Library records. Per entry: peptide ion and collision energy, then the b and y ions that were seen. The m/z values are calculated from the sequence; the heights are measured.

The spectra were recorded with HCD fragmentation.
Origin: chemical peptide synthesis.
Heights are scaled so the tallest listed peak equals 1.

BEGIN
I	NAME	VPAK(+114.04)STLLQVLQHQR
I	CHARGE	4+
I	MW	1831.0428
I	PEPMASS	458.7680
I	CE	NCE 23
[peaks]
578.3321 1.00 y(14)(3+)
511.2987 0.95 y(8)(2+)
454.7567 0.60 y(7)(2+)
567.8408 0.29 y(9)(2+)
390.7274 0.26 y(6)(2+)
545.9811 0.20 y(13)(3+)
341.1932 0.19 y(5)(2+)
811.4672 0.14 b(7)
406.2372 0.11 b(7)(2+)
440.2365 0.11 y(3)
661.8806 0.10 y(11)(2+)
681.3791 0.10 y(5)
780.4475 0.09 y(6)
618.3646 0.08 y(10)(2+)
349.6952 0.07 b(6)(2+)
526.8086 0.06 b(9)(2+)
303.1775 0.05 y(2)
462.7793 0.05 b(8)(2+)
698.3832 0.05 b(6)
197.1284 0.04 b(2)
255.6554 0.04 b(4)(2+)
522.3021 0.04 y(12)(3+)
597.3355 0.04 b(5)
303.5069 0.03 y(7)(3+)
378.8962 0.03 y(9)(3+)
412.5788 0.03 y(10)(3+)
175.1190 0.02 y(1)
299.1714 0.02 b(5)(2+)
924.5513 0.02 b(8)
END

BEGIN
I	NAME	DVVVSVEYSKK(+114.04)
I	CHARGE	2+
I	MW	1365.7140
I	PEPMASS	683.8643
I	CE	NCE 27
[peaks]
954.4891 1.00 y(7)
314.1711 0.76 b(3)
215.1026 0.52 b(2)
1053.5575 0.50 y(8)
768.3887 0.40 y(5)
867.4570 0.25 y(6)
639.3461 0.24 y(4)
413.2395 0.18 b(4)
476.2827 0.16 y(3)
1152.6259 0.11 y(9)
389.2507 0.09 y(2)
261.1557 0.08 y(1)
500.2715 0.07 b(5)
576.8166 0.07 y(9)(2+)
527.2824 0.05 y(8)(2+)
728.3825 0.03 b(7)
477.7482 0.02 y(7)(2+)
599.3399 0.02 b(6)
434.2322 0.01 y(6)(2+)
END

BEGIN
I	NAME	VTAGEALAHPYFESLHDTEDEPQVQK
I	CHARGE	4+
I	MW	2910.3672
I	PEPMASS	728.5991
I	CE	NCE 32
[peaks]
201.1234 1.00 b(2)
1031.4736 0.98 y(17)(2+)
904.4243 0.85 y(24)(3+)
599.3511 0.73 y(5)
728.3937 0.52 y(6)
880.7452 0.49 y(23)(3+)
663.3021 0.48 y(11)(2+)
1188.5378 0.43 y(10)
275.1714 0.40 y(2)
938.1069 0.34 y(25)(3+)
1073.5110 0.32 y(9)
374.2398 0.27 y(3)
1135.5216 0.26 y(19)(2+)
1100.0031 0.25 y(18)(2+)
147.1128 0.21 y(1)
843.4207 0.18 y(7)
1325.5968 0.18 y(11)
972.4633 0.15 y(8)
1386.6688 0.14 b(13)
138.0893 0.12 y(2)(2+)
733.6711 0.12 y(18)(3+)
818.7239 0.11 y(21)(3+)
901.4156 0.11 y(15)(2+)
763.3601 0.09 y(13)(2+)
1192.0637 0.09 y(20)(2+)
719.8441 0.08 y(12)(2+)
982.9473 0.08 y(16)(2+)
1092.4977 0.08 b(20)(2+)
1227.5823 0.08 y(21)(2+)
795.0449 0.06 y(20)(3+)
737.3541 0.05 b(14)(2+)
861.7381 0.05 y(22)(3+)
687.9849 0.04 y(17)(3+)
757.3502 0.04 y(19)(3+)
1269.5746 0.04 b(23)(2+)
1525.7129 0.04 y(13)
272.1605 0.02 b(3)
329.1819 0.02 b(4)
827.8814 0.02 y(14)(2+)
END